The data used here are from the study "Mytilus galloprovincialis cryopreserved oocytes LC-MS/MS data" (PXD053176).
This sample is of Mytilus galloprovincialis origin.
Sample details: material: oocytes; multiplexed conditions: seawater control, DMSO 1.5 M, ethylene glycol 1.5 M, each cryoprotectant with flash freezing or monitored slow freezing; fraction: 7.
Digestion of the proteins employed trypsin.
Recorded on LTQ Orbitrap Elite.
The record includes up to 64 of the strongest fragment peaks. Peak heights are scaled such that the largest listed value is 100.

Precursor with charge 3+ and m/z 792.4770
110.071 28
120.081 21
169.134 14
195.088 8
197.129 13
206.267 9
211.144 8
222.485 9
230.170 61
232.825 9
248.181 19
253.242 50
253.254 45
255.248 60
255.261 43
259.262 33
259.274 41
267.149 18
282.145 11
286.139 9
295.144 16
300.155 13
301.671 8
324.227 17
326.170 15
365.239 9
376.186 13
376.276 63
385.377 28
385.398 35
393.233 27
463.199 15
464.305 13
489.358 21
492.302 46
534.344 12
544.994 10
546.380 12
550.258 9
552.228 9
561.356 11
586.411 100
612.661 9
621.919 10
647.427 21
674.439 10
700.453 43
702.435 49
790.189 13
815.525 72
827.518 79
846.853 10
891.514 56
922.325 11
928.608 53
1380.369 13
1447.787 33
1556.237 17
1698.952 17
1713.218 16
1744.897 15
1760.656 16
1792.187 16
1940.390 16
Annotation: y1 376.276; y2 489.358; y3 586.411; y4 700.453; b1 393.233; b2 492.302; b4 702.435; b5 815.525; b6 928.608; a1 365.239; a2 464.305; a3 561.356; a4 674.439; int. EVG 286.139; int. PIL 324.227; int. PVE 326.170; H immonium 110.071; cleaved tag 230.170
Shortlist: {"(+229.16)-YVPILIPVEEVGHNPLK(+229.16)": "99%"}
Modified residues: a TMT 6/10/11-plex tag on the N-terminus and a TMT 6/10/11-plex tag on K17
Elemental formula: C107[13C]8H185N23[15N]2O28
Theoretical neutral mass: 2374.4030 Da
Backbone bonds with an ion: 9 of 16
Source protein: Large subunit ribosomal protein L2 (MGAL_10B004757, A0A8B6DX81)
Protein's organism: Mytilus galloprovincialis
Measured neutral mass: 2374.409 Da
Order not fixed by the main ion series: P3-I4, P7-H13